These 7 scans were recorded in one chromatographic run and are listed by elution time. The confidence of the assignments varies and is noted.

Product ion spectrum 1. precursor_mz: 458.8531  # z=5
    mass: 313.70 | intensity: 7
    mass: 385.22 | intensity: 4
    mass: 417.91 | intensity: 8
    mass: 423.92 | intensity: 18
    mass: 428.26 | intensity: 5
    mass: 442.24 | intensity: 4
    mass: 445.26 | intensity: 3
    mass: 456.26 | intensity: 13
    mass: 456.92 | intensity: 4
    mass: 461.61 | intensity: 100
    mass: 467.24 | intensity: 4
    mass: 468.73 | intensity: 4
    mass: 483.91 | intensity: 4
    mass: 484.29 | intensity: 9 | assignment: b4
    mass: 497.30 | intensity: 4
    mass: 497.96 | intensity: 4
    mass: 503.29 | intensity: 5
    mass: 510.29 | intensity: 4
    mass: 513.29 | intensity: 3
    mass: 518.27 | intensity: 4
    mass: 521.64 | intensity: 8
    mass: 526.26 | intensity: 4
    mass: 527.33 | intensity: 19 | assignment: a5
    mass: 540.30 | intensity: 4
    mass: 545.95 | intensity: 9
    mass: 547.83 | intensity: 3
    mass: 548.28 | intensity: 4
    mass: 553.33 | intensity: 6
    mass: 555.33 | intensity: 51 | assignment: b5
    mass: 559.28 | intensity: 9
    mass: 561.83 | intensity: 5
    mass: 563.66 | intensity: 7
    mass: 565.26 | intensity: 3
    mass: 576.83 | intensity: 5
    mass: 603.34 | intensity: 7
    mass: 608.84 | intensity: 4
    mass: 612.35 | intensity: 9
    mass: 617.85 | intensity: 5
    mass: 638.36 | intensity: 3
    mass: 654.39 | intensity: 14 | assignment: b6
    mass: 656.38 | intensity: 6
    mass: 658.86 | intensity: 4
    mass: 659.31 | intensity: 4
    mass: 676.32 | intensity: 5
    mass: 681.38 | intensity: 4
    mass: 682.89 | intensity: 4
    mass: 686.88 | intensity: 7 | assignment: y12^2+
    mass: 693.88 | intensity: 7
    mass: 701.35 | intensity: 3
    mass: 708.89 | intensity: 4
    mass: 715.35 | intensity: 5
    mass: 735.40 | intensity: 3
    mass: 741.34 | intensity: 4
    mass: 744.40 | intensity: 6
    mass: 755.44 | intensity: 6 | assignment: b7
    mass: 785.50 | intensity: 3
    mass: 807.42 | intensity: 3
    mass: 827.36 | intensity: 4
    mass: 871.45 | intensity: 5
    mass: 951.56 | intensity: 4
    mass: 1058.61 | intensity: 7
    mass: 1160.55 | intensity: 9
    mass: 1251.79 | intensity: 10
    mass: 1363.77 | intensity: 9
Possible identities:
1) VIRDAVTYTEHAKRKTVTAM [90%]
Modified residues: none; Backbone bonds with an ion: 5 of 19; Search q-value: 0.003; Observed mass: 2289.229 Da

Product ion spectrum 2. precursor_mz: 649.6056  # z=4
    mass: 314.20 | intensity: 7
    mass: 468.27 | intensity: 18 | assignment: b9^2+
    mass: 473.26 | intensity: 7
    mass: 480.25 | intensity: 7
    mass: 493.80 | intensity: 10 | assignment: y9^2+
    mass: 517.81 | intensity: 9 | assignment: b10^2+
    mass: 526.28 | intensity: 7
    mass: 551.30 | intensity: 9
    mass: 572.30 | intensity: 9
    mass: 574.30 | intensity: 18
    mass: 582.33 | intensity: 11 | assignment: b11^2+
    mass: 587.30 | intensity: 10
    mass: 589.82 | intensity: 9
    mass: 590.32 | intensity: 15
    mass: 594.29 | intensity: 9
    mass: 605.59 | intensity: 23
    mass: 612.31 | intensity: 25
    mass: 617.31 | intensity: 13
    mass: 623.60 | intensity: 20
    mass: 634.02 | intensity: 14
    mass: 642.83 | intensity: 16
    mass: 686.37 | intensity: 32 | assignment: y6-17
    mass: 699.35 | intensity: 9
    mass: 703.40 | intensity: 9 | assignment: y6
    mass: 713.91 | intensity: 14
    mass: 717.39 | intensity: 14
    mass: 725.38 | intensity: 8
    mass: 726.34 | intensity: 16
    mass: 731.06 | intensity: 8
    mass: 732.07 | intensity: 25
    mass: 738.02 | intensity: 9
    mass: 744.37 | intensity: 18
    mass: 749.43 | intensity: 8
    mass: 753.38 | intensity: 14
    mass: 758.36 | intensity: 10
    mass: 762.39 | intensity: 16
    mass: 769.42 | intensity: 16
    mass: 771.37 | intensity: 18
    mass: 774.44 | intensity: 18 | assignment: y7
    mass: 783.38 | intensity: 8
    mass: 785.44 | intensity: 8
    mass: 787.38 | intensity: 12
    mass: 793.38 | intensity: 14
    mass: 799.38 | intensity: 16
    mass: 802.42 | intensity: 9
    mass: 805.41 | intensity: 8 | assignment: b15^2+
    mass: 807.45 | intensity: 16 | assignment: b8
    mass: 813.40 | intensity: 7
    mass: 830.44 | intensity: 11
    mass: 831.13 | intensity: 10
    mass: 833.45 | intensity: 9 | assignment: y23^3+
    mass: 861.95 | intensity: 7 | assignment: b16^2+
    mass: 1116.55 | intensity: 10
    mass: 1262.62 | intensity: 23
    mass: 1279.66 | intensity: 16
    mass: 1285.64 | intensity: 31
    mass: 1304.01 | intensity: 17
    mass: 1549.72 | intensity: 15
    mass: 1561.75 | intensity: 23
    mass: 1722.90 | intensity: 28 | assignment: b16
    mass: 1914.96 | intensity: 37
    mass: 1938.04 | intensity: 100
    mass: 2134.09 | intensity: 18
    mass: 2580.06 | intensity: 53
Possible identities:
1) PPQRTAGVKVETTEDLVAKLRETG [90%]
Modified residues: none; Backbone bonds with an ion: 9 of 23; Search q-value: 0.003; Taxon: Camelus dromedarius; Observed mass: 2594.393 Da

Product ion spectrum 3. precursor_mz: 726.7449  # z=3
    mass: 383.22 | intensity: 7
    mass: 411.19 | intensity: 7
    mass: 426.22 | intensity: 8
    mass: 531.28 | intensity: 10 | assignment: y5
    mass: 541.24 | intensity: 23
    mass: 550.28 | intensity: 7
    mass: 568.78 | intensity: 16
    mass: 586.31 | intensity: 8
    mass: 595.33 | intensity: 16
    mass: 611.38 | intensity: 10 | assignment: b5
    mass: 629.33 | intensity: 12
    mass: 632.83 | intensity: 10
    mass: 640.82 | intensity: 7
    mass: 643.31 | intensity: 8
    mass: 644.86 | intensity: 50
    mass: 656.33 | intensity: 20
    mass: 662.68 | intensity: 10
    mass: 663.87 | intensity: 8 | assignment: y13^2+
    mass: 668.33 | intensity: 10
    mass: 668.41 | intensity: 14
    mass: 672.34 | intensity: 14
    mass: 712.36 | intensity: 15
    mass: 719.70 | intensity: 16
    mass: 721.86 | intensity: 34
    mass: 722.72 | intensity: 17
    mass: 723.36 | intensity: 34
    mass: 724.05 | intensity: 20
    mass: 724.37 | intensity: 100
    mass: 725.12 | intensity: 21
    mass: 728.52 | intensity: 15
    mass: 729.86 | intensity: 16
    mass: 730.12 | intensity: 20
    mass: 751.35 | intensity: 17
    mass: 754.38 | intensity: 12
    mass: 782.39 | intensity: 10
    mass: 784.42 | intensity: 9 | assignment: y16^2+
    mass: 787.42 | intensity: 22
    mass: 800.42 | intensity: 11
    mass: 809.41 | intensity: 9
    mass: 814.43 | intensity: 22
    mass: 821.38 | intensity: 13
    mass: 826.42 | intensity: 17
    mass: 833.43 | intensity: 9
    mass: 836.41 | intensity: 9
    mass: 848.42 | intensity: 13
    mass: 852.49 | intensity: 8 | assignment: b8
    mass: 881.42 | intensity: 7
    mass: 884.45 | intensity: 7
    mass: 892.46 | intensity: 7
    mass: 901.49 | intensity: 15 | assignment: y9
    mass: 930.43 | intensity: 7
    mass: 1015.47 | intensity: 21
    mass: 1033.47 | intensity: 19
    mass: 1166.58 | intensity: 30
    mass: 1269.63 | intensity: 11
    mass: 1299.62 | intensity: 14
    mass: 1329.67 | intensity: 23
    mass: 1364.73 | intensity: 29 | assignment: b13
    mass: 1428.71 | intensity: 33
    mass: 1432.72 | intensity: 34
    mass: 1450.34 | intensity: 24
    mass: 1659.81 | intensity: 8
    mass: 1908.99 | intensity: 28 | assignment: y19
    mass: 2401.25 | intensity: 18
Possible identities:
1) IRLVEPGSPAEKSGLLAGDRL [90%]
Modified residues: none; Backbone bonds with an ion: 6 of 20; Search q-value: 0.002; Taxon: Camelus dromedarius; Observed mass: 2177.213 Da

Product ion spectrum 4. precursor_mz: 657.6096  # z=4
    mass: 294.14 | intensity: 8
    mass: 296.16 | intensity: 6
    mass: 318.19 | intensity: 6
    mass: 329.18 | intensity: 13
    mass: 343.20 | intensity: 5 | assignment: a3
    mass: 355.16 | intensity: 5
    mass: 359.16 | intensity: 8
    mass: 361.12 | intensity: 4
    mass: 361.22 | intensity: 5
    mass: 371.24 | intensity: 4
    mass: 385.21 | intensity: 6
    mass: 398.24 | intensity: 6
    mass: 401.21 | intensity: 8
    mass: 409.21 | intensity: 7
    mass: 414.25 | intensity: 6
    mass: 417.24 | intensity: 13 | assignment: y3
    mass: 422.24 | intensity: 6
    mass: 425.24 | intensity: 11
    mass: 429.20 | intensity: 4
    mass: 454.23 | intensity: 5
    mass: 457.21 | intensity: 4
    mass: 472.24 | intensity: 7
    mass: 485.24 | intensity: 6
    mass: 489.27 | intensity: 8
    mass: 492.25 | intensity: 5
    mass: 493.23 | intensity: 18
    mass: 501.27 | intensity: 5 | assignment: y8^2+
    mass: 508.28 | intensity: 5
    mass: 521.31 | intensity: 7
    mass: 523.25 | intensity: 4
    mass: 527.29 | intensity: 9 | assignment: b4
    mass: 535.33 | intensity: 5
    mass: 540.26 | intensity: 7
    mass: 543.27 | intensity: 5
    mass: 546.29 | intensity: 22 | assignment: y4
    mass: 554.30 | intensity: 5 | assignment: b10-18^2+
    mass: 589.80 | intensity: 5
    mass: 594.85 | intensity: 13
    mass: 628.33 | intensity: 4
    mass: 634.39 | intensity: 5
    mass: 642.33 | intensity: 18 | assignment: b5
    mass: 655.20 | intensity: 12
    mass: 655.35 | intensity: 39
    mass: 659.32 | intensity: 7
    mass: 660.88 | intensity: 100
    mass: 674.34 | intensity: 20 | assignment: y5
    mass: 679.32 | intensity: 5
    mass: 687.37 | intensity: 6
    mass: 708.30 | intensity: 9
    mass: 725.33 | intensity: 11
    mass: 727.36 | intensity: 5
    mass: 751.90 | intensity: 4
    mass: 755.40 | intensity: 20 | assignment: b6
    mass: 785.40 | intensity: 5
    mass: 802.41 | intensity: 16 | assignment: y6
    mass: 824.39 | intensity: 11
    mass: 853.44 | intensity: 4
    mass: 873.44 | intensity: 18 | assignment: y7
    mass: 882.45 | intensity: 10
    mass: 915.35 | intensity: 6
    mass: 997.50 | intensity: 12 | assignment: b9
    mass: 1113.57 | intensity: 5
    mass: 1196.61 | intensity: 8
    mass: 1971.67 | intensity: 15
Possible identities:
1) [Acetyl]-SQIRDLQGGKAFGLLKAQQEERL [90%]
Modified residues: acetylation on the N-terminus; Backbone bonds with an ion: 10 of 22; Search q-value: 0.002; Taxon: Camelus dromedarius; Observed mass: 2626.409 Da

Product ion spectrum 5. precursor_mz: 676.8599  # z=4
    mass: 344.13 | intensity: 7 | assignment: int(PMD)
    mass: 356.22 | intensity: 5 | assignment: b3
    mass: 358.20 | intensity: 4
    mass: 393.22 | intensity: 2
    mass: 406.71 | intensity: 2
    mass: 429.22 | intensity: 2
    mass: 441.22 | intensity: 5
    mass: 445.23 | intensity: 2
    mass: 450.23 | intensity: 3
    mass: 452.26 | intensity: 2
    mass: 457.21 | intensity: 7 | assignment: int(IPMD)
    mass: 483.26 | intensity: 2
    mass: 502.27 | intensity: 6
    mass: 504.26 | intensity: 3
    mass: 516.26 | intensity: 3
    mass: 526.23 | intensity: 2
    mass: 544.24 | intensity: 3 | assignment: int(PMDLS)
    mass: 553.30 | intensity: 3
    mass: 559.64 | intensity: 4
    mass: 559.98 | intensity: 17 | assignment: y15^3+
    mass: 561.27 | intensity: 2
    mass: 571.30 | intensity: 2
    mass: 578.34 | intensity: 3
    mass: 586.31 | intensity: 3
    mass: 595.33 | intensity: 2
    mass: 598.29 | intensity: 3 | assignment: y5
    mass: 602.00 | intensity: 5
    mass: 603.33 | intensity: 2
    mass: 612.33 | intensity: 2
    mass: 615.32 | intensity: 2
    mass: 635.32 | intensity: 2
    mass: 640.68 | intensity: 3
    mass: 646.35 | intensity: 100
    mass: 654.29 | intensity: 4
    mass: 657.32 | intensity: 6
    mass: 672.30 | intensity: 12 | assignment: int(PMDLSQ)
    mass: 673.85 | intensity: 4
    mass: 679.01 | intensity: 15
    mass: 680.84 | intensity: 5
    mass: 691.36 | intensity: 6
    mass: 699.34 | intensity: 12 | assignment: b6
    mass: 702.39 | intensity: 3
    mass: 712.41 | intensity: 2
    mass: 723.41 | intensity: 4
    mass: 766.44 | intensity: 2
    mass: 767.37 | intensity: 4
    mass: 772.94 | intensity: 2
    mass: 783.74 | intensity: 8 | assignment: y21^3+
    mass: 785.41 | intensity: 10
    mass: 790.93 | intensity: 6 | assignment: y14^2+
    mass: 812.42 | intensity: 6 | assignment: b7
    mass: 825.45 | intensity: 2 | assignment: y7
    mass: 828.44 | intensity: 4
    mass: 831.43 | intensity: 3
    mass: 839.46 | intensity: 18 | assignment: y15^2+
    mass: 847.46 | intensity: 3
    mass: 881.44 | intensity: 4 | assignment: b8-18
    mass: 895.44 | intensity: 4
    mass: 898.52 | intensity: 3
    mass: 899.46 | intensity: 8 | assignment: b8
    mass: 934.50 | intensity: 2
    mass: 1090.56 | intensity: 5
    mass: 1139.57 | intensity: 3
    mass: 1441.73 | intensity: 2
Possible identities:
1) IEIPMDLSQPPTITKQSVKDHIVD [90%]
Modified residues: none; Backbone bonds with an ion: 8 of 23; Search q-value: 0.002; Taxon: Camelus dromedarius; Observed mass: 2703.410 Da

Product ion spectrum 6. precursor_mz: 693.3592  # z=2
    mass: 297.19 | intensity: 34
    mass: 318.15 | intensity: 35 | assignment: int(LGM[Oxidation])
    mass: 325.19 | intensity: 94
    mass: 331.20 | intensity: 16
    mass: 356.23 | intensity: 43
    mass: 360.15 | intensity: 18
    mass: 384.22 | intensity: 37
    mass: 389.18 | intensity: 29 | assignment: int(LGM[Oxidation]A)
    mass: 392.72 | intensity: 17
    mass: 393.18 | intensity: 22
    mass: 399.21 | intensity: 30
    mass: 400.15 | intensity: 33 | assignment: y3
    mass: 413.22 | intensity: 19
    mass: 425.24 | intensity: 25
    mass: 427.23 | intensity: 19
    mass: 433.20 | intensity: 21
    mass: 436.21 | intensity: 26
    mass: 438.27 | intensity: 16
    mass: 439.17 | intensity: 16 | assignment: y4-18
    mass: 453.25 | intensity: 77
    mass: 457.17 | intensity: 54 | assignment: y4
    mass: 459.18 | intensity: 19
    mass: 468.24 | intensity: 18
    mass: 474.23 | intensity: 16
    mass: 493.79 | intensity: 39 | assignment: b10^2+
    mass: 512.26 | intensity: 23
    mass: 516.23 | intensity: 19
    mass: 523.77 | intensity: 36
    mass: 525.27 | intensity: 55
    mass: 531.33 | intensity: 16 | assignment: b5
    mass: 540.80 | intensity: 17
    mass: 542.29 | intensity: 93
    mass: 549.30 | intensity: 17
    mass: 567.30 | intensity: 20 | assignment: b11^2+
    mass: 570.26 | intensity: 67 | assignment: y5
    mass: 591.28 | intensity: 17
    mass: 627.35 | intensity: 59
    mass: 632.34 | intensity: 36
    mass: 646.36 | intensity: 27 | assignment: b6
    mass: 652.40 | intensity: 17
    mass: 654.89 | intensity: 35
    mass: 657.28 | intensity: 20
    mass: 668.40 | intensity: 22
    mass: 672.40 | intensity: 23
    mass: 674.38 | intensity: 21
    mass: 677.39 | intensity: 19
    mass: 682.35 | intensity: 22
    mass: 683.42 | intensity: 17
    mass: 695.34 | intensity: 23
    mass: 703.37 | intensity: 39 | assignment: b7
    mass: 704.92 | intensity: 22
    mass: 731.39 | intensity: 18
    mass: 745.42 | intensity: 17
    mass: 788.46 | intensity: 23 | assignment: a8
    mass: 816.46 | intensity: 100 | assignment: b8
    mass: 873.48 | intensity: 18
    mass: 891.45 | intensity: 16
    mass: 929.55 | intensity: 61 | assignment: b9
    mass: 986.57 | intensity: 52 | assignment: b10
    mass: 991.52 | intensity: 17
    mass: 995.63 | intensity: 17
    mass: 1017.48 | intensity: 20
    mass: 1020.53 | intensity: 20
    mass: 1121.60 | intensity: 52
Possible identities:
1) IAAKFDGILGM[Oxidation]AY [98%]
Modified residues: oxidation on M11; Backbone bonds with an ion: 7 of 12; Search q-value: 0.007; Taxon: Camelus dromedarius; Observed mass: 1384.704 Da

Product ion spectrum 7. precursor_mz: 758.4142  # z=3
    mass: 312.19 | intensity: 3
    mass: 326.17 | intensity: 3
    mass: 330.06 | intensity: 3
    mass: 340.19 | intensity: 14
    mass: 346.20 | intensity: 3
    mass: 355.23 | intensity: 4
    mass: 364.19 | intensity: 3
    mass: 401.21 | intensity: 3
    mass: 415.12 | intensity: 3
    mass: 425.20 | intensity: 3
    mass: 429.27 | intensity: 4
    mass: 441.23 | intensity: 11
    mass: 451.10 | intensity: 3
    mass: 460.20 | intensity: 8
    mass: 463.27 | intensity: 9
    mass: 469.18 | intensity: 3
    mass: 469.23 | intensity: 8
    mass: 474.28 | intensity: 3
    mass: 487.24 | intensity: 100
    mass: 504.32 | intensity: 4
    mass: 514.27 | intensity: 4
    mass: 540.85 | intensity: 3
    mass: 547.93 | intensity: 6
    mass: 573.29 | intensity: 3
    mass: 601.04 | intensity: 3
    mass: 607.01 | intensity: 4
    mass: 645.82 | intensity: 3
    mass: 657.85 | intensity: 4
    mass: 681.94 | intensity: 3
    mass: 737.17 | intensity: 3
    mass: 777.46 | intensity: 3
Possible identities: unknown
Observed mass: 2272.221 Da

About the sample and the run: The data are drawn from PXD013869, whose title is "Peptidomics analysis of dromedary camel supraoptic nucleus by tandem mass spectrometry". The analysed material came from Camelus dromedarius. Supraoptic nucleus extracted in aqueous 2,5-dihydroxybenzoic acid; extracts pooled by season, fractionated on C18 HPLC (HFBA) every 2 min; selected fractions analysed by nano-LC (PepMap C18, formic acid/acetonitrile) MS/MS on Bruker Impact HD with CaptiveSpray. Sample conditions: run type: fraction series; material: supraoptic nucleus; setting: winter; extract: aqueous 2,5-dihydroxybenzoic acid extract, C18 HPLC fraction. Digestion: none; peptides measured without protease treatment. The spectra were recorded on impact HD.